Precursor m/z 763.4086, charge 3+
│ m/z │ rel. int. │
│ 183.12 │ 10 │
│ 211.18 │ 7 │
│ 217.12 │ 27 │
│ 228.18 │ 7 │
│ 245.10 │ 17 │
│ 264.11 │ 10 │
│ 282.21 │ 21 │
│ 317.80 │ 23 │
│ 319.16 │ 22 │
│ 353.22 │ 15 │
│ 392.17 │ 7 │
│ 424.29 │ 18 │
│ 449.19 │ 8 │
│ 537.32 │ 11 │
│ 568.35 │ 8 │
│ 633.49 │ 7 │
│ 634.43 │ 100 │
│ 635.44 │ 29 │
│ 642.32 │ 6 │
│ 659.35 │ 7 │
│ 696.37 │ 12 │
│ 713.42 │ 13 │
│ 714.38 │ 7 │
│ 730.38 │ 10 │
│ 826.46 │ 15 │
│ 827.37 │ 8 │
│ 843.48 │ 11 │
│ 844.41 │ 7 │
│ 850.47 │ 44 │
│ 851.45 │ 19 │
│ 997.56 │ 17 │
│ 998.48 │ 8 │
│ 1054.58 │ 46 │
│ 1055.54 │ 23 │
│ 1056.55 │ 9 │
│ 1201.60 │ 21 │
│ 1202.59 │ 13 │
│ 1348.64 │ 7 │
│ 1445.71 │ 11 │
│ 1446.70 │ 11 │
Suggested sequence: NGFLNLALPFFGFSEPLAAPR[Label:13C(6)15N(4)]
Confidence: very high
Modified residues: a heavy SILAC label on R21; Calculated mass: 2287.2029 Da; Mass error: +0.5 ppm; Explained intensity: 81%; Bonds covered: 14 of 20; Taxon: Homo sapiens
Interpreted peaks: y2 = 282.21; y3 = 353.22; y4 = 424.29; y5 = 537.32; y6 = 634.43; y6++ = 317.80; y8 = 850.47; y9 = 997.56; y10 = 1054.58; y11 = 1201.60; y12 = 1348.64; y13 = 1445.71; b3 = 319.16; b6 = 659.35; b7 = 730.38; b8 = 843.48; y2-H2O = 264.11; b6-NH3 = 642.32; b7-NH3 = 713.42; b8-NH3 = 826.46; y6 13C = 635.44; b8-NH3 13C = 827.37; b8 13C = 844.41; y8 13C = 851.45; y9 13C = 998.48; y10 13C = 1055.54; y11 13C = 1202.59; y13 13C = 1446.70

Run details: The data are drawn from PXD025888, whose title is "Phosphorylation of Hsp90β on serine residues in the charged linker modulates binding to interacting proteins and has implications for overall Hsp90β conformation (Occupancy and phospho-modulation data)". Sample origin: Homo sapiens. MS used: Orbitrap Fusion. Fragment m/z values are accurate only to about 0.5.